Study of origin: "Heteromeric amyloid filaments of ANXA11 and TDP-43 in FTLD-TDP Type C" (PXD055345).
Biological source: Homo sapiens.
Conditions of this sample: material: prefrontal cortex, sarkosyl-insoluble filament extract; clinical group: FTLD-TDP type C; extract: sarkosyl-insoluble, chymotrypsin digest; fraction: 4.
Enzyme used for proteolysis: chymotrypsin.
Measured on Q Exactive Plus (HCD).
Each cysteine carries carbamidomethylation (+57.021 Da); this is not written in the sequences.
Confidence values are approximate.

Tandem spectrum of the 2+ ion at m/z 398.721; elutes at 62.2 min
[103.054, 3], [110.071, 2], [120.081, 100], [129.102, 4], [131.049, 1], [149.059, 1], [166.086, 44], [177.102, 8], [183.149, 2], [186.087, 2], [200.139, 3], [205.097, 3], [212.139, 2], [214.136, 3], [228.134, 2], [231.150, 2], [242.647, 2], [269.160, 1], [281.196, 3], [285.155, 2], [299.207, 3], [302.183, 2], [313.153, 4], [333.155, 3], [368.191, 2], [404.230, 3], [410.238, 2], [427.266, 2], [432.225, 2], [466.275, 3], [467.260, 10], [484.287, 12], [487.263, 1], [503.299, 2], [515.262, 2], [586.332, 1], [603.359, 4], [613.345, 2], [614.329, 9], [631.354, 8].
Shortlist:
1. KAVQGFF (very high)
Elemental formula: C39H57N9O9
Bond coverage: 5 of 6
Source protein: 26S proteasome non-ATPase regulatory subunit 3 (PSMD3, O43242)
Protein positions: 115-121
Stretches of unproven order: K1-A2
Assigned peaks: y1 = 166.086, y2 = 313.153, b2 = 200.139, b3 = 299.207, b4 = 427.266, b4++ = 214.136, b5 = 484.287, b5++ = 242.647, b6 = 631.354, b3-H2O = 281.196, b4-NH3 = 410.238, b5-H2O = 466.275, b5-NH3 = 467.260, b6-H2O = 613.345, b6-NH3 = 614.329, a6 = 603.359, internal GF-CO = 177.102, internal QG = 186.087, internal GF = 205.097, internal VQ = 228.134, internal VQG = 285.155, internal QGF = 333.155, internal VQGF = 432.225, imm. F = 120.081